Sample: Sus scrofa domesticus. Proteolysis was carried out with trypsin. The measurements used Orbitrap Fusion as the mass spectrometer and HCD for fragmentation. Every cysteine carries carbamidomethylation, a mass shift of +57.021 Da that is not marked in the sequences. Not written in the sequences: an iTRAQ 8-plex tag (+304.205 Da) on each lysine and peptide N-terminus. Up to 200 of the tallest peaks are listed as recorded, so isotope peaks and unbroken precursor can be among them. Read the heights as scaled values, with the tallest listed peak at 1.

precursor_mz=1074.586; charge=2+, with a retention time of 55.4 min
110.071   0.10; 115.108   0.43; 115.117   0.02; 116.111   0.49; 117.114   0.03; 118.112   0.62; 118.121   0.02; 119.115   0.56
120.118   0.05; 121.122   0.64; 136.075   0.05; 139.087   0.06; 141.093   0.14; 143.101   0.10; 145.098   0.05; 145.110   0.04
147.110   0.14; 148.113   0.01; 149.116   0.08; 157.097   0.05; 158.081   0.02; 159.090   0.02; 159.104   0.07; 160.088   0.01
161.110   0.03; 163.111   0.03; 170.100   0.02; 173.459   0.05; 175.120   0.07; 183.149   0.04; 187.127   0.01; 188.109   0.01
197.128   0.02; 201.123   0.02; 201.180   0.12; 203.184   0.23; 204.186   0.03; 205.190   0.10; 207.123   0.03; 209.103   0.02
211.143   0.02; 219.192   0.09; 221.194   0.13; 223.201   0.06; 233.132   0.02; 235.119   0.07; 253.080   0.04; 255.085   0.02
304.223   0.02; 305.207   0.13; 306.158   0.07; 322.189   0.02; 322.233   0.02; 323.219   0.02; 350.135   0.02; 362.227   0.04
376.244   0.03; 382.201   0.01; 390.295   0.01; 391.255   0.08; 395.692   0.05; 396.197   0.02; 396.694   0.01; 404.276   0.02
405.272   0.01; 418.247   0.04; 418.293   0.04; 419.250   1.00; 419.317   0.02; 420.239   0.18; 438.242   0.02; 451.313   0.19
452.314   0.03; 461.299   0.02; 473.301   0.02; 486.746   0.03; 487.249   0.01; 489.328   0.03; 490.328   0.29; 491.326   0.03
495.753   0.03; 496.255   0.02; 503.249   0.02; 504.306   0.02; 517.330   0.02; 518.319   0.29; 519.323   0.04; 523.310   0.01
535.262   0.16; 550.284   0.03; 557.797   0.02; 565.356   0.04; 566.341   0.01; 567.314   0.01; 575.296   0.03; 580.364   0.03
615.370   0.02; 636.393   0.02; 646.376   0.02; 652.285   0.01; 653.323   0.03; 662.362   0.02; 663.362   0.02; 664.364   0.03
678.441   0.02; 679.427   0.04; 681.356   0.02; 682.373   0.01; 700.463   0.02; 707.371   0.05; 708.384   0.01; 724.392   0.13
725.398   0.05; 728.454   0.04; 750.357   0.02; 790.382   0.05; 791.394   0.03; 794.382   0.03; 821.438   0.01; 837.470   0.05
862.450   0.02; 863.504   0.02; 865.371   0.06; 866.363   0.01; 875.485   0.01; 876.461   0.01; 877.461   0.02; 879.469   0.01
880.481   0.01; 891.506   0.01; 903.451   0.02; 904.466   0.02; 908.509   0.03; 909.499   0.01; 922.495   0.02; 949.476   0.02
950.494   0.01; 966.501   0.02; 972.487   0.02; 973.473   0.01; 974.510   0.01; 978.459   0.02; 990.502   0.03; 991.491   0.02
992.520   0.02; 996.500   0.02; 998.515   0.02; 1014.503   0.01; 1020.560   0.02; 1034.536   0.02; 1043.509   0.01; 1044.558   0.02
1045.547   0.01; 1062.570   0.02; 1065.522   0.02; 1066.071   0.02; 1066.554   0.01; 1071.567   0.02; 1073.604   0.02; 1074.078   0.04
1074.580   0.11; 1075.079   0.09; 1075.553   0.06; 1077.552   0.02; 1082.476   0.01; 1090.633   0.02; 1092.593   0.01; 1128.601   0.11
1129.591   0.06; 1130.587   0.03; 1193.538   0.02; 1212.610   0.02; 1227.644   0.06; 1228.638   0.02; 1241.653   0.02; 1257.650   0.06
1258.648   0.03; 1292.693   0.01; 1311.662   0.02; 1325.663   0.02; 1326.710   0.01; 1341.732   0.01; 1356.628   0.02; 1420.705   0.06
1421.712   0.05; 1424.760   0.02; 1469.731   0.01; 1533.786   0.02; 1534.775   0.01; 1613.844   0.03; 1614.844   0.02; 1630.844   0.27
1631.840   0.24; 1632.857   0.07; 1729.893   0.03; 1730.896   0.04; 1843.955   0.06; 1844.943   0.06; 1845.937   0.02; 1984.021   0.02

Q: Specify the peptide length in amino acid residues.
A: 16 residues long.

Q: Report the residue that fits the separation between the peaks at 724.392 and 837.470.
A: A difference of 113.078 is observed; it matches leucine or isoleucine (L/I), residue mass 113.084.

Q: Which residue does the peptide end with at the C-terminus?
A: The residue is arginine (R).

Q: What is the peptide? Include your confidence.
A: NVPIYEGYALPHAIMR
Conf.: 0.99

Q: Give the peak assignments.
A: b1 419.250 | reporter 121.122 | reporter 118.112 | reporter 119.115 | reporter 116.111 | reporter 115.108 | b2 518.319 | a2 490.328 | y14 1630.844 | y14 isotope 1631.840 | y6 724.392 | y10 1128.601 | precursor 2+ 1074.580 | immonium H 110.071 | precursor 2+ isotope 1075.079 | a1 391.255 | internal PH 235.119 | y2 306.158 | y1 175.120 | y11 1257.650 | y12 1420.705 | reporter 120.118 | y6 isotope 725.398 | y12 isotope 1421.712 | y7 837.470 | y6-NH3 707.371 | immonium Y 136.075 | b2 isotope 519.323 | b13 isotope 1730.896 | internal PI-CO 183.149 | b4 728.454 | b13 1729.893 | y8 908.509 | y11 isotope 1258.648 | y14-NH3 1613.844 | internal PH-CO 207.123 | reporter 117.114 | b10 1424.760 | y13 1533.786 | precursor-NH3 2+ 1066.071 | y9 1071.567 | b3 615.370 | b6 1020.560 | internal PI 211.143 | reporter 118.121 | internal HA 209.103 | internal YEG 350.135 | a4 700.463 | reporter 115.117 | internal PIYE 503.249 | b9 1311.662 | internal VP 197.128 | y14-NH3 isotope 1614.844 | b5 891.506 | b12-NH3 2+ 821.438

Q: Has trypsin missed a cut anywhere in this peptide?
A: No site was missed.